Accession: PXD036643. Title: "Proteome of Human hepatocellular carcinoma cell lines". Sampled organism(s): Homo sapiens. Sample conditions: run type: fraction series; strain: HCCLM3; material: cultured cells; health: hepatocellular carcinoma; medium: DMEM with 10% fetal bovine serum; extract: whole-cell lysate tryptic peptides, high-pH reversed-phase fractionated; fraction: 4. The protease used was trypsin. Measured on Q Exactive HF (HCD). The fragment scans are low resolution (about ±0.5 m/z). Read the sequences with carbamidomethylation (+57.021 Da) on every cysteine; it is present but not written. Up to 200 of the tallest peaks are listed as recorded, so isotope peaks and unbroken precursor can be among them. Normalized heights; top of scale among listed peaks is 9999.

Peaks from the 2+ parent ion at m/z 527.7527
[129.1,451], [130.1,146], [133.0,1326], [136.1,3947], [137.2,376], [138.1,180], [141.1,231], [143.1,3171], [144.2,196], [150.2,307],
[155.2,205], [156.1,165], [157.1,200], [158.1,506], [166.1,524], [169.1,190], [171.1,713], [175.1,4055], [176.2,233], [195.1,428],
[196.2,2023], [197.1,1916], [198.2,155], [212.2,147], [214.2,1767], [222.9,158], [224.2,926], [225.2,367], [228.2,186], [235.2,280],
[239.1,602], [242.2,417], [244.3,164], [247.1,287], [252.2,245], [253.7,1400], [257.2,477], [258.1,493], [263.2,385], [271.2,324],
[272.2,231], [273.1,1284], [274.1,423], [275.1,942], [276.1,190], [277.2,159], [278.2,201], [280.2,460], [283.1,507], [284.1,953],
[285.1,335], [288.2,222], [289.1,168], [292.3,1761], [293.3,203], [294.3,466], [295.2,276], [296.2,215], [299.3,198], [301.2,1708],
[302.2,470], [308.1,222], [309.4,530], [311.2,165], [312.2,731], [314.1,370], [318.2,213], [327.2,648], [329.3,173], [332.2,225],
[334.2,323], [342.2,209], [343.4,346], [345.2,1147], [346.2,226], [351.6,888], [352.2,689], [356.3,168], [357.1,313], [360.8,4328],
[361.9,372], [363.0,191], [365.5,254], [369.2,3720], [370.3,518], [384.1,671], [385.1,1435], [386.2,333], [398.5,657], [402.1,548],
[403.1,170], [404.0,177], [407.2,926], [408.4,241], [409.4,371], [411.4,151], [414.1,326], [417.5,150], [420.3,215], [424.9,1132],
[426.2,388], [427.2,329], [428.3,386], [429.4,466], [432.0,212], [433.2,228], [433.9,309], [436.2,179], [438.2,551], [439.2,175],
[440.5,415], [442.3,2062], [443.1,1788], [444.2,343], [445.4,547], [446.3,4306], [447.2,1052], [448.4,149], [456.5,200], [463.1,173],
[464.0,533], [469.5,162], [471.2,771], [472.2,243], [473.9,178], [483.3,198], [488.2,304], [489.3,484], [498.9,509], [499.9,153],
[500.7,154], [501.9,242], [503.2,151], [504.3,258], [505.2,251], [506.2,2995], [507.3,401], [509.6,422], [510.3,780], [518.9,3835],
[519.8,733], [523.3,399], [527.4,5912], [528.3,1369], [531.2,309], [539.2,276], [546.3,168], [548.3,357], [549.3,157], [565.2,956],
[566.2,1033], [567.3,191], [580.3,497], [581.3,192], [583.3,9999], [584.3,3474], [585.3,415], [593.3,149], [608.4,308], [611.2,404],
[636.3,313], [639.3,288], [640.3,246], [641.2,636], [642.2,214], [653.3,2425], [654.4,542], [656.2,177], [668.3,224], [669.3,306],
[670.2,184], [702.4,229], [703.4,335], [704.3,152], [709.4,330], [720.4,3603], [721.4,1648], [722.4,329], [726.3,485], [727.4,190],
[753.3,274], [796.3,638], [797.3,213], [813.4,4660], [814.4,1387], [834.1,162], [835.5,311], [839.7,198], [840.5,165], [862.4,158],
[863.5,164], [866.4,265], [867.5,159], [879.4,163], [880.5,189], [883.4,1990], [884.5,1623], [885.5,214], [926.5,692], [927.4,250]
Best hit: QLCFHGHR
Reliability: very strong, 99%
Alternative assignments: none close
Calculated monoisotopic mass: 1053.4927 Da | Backbone bonds with an ion: 7 of 7
Peak labels: y1 175.1, a2 214.2, b2-H2O 224.2, y4++ 253.7, y2 312.2, y3-NH3 352.2, y3 369.2, y3 M+1 370.3, b3-H2O 384.1, b3-NH3 385.1, b3-NH3 M+1 386.2, b3 402.1, b3 M+1 403.1, y6++ 407.2, y4 506.2, y4 M+1 507.3, prec-H2O++ 518.9, b4-H2O 531.2, y5 653.3, y5 M+1 654.4, b5-H2O 668.3, b5-NH3 669.3, b6-NH3 726.3, b6-NH3 M+1 727.4, y6 813.4, y6 M+1 814.4, y7 926.5, y7 M+1 927.4